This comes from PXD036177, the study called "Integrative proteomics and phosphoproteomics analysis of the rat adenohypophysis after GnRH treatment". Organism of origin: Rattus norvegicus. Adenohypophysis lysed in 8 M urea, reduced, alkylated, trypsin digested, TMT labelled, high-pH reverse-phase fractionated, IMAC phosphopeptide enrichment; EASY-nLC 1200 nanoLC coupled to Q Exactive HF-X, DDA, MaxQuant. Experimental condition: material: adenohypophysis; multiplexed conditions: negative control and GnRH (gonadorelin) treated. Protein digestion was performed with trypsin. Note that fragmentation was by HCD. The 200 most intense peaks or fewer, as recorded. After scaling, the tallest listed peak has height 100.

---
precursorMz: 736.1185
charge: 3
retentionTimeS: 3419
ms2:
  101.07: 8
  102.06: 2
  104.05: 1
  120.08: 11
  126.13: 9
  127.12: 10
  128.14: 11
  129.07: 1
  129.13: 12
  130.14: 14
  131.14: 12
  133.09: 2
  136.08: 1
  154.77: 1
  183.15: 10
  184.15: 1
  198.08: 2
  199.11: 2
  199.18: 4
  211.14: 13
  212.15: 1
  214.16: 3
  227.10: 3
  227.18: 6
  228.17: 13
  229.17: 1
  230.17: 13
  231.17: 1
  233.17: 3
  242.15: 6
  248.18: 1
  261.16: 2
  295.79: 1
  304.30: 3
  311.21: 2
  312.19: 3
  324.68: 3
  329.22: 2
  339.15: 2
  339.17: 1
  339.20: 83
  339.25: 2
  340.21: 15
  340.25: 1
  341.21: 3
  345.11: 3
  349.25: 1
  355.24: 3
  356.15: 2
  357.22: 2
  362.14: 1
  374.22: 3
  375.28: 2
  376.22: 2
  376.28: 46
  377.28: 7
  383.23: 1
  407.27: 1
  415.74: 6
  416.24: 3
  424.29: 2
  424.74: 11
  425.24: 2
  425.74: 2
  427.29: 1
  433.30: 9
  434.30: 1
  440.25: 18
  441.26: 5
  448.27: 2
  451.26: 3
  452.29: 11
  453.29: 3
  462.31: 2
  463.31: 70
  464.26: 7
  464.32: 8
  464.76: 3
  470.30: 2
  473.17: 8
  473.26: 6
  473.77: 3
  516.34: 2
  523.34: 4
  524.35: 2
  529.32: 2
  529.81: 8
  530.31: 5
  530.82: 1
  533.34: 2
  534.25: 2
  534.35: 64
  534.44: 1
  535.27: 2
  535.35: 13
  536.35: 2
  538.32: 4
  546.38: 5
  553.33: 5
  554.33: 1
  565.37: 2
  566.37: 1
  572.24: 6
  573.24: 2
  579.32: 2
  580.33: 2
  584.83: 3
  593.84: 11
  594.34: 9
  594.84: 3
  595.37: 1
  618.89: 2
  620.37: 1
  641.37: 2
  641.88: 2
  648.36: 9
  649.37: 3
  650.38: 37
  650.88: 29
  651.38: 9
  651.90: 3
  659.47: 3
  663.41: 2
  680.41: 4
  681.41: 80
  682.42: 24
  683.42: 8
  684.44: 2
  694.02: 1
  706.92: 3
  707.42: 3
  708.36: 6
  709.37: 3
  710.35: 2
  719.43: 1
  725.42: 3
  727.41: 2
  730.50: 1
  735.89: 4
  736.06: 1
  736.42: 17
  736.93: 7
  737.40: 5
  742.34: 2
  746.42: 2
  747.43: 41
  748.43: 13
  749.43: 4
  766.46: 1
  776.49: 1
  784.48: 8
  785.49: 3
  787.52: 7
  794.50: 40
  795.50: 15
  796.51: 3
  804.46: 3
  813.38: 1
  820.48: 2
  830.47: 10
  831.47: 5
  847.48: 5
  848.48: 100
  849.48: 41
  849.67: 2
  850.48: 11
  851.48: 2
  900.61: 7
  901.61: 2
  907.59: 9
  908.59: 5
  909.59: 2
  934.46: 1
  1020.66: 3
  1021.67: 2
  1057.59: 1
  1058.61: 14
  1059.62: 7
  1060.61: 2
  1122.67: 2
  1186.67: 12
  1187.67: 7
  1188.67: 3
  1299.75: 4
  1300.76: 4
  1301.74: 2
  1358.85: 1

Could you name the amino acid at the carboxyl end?
K, lysine.

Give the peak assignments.
848.48 → b6
339.20 → internal PLQ
681.41 → y4
463.31 → y2
534.35 → y3
376.28 → y1
747.43 → b5
849.48 → b6 13C
794.50 → y5
682.42 → y4 13C
440.25 → internal TPLQ
795.50 → y5 13C
340.21 → internal PLQ 13C
130.14 → tag reporter
1058.61 → b8
535.35 → y3 13C
230.17 → intact tag
211.14 → internal PL
748.43 → b5 13C
131.14 → tag reporter
129.13 → tag reporter
1186.67 → b9
128.14 → tag reporter
120.08 → imm. F
452.29 → internal PLQL
850.48 → b6 13C2
183.15 → internal PL-CO
830.47 → b6-H2O
127.12 → tag reporter
648.36 → b4
907.59 → y6
126.13 → tag reporter
784.48 → b6-CH4SO
464.32 → y2 13C
101.07 → imm. Q
683.42 → y4 13C2
1059.62 → b8 13C
377.28 → y1 13C
1187.67 → b9 13C
242.15 → internal LQ
227.18 → internal LL
908.59 → y6 13C
441.26 → internal TPLQ 13C
831.47 → b6-H2O 13C
1299.75 → b10
749.43 → b5 13C2
1300.76 → b10 13C
199.18 → internal LL-CO
1020.66 → y7
233.17 → internal LF-CO
1188.67 → b9 13C2
785.49 → b6-CH4SO 13C
355.24 → internal LQL
453.29 → internal PLQL 13C
796.51 → y5 13C2
214.16 → internal LQ-CO
341.21 → internal PLQ 13C2
649.37 → b4 13C
312.19 → internal TPL
516.34 → y3-H2O
565.37 → internal PLQLL
261.16 → internal LF
199.11 → internal TP
663.41 → y4-H2O
851.48 → b6 13C3
536.35 → y3 13C2
820.48 → a6
909.59 → y6 13C2
535.27 → b3
1122.67 → b9-CH4SO
1021.67 → y7 13C
104.05 → imm. M
776.49 → y5-H2O
184.15 → internal PL-CO 13C
566.37 → internal PLQLL 13C
719.43 → a5
212.15 → internal PL 13C
231.17 → intact tag 13C

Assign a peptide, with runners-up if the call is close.
(tmt)-GM(ox)TLVTPLQLLLFASK(tmt) - very high, 99%